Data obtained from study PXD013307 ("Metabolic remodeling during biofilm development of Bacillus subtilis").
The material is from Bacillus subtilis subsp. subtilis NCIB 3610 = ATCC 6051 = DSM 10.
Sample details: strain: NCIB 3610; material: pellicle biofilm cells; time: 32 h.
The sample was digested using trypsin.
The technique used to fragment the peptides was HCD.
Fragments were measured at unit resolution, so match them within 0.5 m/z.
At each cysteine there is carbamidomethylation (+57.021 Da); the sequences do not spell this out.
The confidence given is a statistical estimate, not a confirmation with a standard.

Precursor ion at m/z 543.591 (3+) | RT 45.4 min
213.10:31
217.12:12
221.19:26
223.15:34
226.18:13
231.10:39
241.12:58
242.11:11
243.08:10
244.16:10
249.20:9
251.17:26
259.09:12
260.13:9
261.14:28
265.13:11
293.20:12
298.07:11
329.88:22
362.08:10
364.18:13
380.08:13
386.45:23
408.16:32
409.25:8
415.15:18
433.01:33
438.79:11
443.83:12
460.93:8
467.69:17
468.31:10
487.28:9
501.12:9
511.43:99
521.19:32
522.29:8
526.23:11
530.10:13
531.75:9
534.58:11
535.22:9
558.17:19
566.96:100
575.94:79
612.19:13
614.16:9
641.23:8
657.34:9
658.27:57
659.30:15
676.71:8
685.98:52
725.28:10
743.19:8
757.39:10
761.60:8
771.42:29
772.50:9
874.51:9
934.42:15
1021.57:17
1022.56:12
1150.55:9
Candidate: EEGYESYLHLFNK
Probability: 99%
Other contenders: none in contention
Modifications: none; Intensity explained: 54%; Backbone bonds with an ion: 10 of 12; Protein match: Peptide methionine sulfoxide reductase MsrB (msrB, P54155); Protein's organism: Bacillus subtilis; Order taken from the database: N12-K13
Peaks accounted for: 231.10 (a2+), 241.12 (b2-H2O+), 259.09 (b2+), 261.14 (y2+), 298.07 (b3-H2O+), 329.88 (y5++), 386.45 (y6++), 408.16 (y3+), 409.25 (y3+ isotope), 438.79 (y10+++), 467.69 (y7++), 511.43 (y8++), 521.19 (y4+), 522.29 (y4+ isotope), 575.94 (y9++), 641.23 (y5-NH3+), 657.34 (y10++), 658.27 (y5+), 659.30 (y5+ isotope), 685.98 (y11++), 771.42 (y6+), 772.50 (y6+ isotope), 934.42 (y7+), 1021.57 (y8+), 1022.56 (y8+ isotope), 1150.55 (y9+)